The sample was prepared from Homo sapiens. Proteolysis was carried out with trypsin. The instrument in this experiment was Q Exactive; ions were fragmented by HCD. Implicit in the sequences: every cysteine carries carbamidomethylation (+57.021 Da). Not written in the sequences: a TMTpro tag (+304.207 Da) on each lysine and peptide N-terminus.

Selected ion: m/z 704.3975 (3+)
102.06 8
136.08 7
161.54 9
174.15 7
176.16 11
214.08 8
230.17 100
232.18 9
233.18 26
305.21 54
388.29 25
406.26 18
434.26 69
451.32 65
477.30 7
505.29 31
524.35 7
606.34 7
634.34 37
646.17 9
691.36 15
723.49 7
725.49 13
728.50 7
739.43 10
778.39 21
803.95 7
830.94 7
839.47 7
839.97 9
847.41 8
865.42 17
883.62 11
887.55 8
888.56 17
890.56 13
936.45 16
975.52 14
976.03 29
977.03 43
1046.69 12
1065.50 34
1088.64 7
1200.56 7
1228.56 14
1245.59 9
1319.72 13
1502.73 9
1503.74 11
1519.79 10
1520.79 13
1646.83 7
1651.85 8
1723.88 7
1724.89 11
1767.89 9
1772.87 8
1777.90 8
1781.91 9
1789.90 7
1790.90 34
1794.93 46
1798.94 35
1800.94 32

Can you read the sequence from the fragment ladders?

The precursor ion at m/z 704.3975 carries charge 3+, so its neutral mass is 2110.171 Da.

From a start of water plus a proton (19.018), the y ions read from the C-terminal end:
y1 451.32: +432.30 = K(+304.21)
y2 883.62: +432.30 = K(+304.21)
y3 1046.69: +163.07 = Y
Last y ion to whole peptide (MH+): 1064.49 = a gap of unknown composition

b ions, from the N-terminus, starting at a proton (1.007):
b1 434.26: +433.25 = E with the terminal +304.21
b2 505.29: +71.03 = A
b3 634.34: +129.05 = E
b4 691.36: +57.02 = G
b5 778.39: +87.03 = S
b6 865.42: +87.03 = S
b7 936.45: +71.03 = A
b8 1065.50: +129.05 = E
b9 1228.56: +163.06 = Y
Remaining mass between the last b ion and MH+ - H2O: 864.61 = maybe K(+304.21) + K(+304.21)

The peptide assignment is EAEGSSAEYKK, for which the calculated mass is 2110.173 Da.

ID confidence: 0.99
Labelled peaks:
102.06 → E immonium
136.08 → Y immonium
305.21 → cleaved tag
406.26 → a(1)
434.26 → b(1)
451.32 → y(1)
477.30 → a(2)
505.29 → b(2)
606.34 → a(3)
634.34 → b(3)
691.36 → b(4)
739.43 → y(8)^2+
778.39 → b(5)
803.95 → y(9)^2+
830.94 → b(10)^2+
839.47 → y(10)^2+
839.97 → y(10)^2+ 13C
847.41 → b(6)-H2O
865.42 → b(6)
883.62 → y(2)
936.45 → b(7)
1046.69 → y(3)
1065.50 → b(8)
1200.56 → a(9)
1228.56 → b(9)